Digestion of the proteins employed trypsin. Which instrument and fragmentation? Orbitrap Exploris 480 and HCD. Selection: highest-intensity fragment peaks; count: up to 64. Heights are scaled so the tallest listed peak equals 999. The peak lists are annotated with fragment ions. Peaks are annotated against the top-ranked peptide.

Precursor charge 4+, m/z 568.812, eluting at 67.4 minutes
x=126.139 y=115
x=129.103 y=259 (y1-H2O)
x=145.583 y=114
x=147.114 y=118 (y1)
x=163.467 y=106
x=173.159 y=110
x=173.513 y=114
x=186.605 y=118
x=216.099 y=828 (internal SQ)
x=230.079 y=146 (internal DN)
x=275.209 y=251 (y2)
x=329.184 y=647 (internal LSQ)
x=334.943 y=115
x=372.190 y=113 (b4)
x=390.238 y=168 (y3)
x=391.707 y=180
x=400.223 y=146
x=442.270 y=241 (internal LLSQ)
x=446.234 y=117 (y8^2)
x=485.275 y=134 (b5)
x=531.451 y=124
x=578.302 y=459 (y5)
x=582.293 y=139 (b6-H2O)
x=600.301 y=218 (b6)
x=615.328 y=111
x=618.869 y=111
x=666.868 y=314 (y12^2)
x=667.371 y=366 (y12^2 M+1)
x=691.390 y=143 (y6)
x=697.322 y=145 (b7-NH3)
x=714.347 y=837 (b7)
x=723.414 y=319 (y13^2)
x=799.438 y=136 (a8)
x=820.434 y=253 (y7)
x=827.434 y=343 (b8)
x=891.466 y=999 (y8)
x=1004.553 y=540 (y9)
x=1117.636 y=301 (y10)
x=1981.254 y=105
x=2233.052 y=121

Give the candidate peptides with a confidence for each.
* DKGALDNLLSQLIAELGMDKK (99%)

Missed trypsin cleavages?
2: after K2 and K20.